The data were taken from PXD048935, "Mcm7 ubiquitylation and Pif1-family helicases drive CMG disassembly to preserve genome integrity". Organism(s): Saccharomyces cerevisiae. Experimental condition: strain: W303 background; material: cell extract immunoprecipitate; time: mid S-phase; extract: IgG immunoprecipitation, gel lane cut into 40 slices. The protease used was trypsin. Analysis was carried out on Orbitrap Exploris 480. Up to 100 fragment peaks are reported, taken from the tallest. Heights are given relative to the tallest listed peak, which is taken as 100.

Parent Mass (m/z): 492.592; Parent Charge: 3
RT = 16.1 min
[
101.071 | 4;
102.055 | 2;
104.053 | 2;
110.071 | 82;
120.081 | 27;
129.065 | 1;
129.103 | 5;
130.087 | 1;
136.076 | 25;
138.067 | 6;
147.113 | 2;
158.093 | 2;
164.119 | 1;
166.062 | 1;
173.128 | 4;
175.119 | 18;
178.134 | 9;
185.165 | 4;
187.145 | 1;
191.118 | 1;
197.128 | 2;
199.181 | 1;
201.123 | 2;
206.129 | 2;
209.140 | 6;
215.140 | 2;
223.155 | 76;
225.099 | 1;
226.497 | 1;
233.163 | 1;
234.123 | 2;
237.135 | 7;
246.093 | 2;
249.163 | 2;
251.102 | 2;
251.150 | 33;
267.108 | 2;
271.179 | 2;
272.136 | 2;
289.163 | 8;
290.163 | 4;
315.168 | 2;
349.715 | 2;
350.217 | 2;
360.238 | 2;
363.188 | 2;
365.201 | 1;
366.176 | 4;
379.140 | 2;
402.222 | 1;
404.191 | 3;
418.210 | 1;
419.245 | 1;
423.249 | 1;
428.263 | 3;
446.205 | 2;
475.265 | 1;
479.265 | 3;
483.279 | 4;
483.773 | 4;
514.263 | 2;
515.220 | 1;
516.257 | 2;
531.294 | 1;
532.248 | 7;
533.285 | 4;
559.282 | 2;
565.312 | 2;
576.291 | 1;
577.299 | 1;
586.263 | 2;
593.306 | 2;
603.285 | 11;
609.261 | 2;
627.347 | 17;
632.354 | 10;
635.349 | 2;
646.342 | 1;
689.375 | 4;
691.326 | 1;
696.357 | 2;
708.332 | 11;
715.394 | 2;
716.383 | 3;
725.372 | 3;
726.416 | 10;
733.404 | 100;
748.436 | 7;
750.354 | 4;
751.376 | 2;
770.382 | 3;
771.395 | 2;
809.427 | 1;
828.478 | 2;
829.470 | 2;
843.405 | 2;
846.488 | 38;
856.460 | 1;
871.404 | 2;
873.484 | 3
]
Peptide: ILREDVFAQDNR (99%)
Modifications: none
Molecular formula: C63H102N20O21
Explained intensity: 18%
Bond coverage: 7 of 11
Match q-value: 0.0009
Protein match: 5'-3' exoribonuclease 2 (RAT1, Q02792)
Species: Saccharomyces cerevisiae
Measured neutral mass: 1474.754 Da
Order not fixed by the main ion series: I1-D5
Identified fragments: 101.071 (imm(Q)) | 102.055 (imm(E)) | 120.081 (imm(F)) | 158.093 (y1-NH3+) | 175.119 (y1+) | 199.181 (a2+) | 272.136 (y2-NH3+) | 289.163 (y2+) | 404.191 (y3+) | 515.220 (y4-NH3+) | 532.248 (y4+) | 586.263 (y5-NH3+) | 603.285 (y5+) | 627.347 (b5+) | 726.416 (b6+) | 750.354 (y6+) | 856.460 (b7-NH3+) | 873.484 (b7+)